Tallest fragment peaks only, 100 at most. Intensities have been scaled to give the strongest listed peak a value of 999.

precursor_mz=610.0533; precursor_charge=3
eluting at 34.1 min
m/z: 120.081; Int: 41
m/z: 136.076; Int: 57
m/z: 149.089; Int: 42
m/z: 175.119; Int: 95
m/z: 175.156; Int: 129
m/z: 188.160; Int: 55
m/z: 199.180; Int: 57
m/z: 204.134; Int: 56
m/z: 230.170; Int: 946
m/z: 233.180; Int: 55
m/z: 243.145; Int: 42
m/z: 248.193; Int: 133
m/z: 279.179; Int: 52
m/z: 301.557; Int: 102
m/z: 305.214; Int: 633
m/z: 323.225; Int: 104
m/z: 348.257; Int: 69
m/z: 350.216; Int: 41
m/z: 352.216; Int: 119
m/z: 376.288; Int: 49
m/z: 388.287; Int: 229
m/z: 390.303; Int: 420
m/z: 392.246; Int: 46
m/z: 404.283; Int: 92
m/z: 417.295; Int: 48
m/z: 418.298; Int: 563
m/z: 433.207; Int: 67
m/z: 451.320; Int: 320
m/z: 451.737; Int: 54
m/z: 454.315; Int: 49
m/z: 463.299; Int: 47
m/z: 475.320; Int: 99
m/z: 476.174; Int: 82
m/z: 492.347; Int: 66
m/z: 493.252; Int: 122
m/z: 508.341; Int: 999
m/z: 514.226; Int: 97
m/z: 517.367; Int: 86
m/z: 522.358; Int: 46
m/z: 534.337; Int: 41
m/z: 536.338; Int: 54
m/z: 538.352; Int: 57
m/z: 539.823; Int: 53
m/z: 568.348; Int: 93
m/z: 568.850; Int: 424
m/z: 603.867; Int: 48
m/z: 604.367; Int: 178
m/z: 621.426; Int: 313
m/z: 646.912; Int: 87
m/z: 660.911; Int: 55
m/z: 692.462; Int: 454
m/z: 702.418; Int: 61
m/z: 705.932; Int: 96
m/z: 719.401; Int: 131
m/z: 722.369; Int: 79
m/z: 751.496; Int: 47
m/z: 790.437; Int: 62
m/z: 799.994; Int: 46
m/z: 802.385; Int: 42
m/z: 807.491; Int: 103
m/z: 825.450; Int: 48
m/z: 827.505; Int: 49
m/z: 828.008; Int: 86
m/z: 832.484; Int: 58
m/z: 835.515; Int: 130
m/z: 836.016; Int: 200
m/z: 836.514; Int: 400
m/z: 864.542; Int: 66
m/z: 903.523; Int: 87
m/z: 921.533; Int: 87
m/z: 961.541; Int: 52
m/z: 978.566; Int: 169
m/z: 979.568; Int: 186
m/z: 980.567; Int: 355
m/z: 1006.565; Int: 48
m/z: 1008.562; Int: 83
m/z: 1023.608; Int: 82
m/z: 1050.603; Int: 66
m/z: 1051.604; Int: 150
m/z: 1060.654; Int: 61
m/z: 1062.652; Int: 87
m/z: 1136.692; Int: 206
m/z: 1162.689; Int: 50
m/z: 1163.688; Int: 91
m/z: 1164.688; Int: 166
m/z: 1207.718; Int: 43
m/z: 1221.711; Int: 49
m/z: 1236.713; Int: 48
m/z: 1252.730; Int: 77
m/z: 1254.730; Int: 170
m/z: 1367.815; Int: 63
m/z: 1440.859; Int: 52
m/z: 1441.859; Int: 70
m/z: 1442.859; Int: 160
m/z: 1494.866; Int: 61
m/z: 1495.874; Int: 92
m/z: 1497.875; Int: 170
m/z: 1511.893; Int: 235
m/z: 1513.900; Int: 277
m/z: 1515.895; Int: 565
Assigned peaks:
| m/z | ion |
|---|---|
| 451.320 | y1 +K(tmtpro) |
| 508.341 | y2 +G |
| 621.426 | y3 +I |
| 692.462 | y4 +A |
| 807.491 | y5 +D |
| 921.533 | y6 +N |
| 705.932 | y8^2 +GK(tmtpro) |
| 418.298 | b1 +(tmtpro)-I |
| 475.320 | b2 +G |
| 454.315 | b3^2 +K(tmtpro) |
| 1136.692 | b5 +ND |
| 568.850 | b5^2 |
| 1207.718 | b6 +A |
| 604.367 | b6^2 |
| 660.911 | b7^2 +I |
| 903.523 | y6-H2O |
| 390.303 | a1 |
| 719.401 | int(GK(tmtpro)ND) |
| 305.214 | whole tag |
Assignment: (tmtpro)-IGK(tmtpro)NDAIGK(tmtpro)
ID confidence: 99%
Could also be: n/a
PTMs: a TMTpro tag on the N-terminus, a TMTpro tag on K3 and a TMTpro tag on K9 | Elemental formula: C63[13C]21H145N15[15N]6O22 | Monoisotopic mass: 1827.1400 Da | Cleavages seen: 8 of 8 | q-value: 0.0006 | Protein: Synaptotagmin-1 (Syt1, P21707) | Residues: 367-375 | Taxon: Rattus norvegicus | Neutral mass: 1827.138 Da | Stretches of unproven order: none

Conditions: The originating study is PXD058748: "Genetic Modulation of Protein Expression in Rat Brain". The specimen is from Rattus norvegicus. The protease here was trypsin. Fragmentation: HCD; instrument: Orbitrap Fusion.